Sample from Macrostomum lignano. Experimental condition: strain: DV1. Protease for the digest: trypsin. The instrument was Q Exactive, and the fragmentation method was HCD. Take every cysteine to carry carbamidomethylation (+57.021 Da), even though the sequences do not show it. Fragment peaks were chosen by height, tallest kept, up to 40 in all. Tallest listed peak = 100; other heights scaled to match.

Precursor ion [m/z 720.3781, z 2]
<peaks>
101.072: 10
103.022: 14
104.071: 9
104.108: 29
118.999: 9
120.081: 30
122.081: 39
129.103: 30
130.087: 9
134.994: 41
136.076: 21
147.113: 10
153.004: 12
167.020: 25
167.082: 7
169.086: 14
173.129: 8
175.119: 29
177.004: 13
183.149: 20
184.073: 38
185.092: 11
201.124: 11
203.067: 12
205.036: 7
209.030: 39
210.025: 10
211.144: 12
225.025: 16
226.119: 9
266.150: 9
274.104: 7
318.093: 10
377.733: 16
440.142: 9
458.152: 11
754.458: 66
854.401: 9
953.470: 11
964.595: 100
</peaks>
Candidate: SDDGTPLPQLLQR, 0.90
Mods: none
Formula: C61H102N18O22
Calculated monoisotopic mass: 1438.7416 Da
Explained intensity: 33%
Cleavages seen: 5 of 12
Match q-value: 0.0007
Precursor neutral mass: 1438.742 Da
Peak assignments: 101.072: imm(Q), 175.119: y1, 203.067: b2, 274.104: internal-DGT, 318.093: b3, 377.733: y6(2+), 458.152: b5-H2O, 754.458: y6, 964.595: y8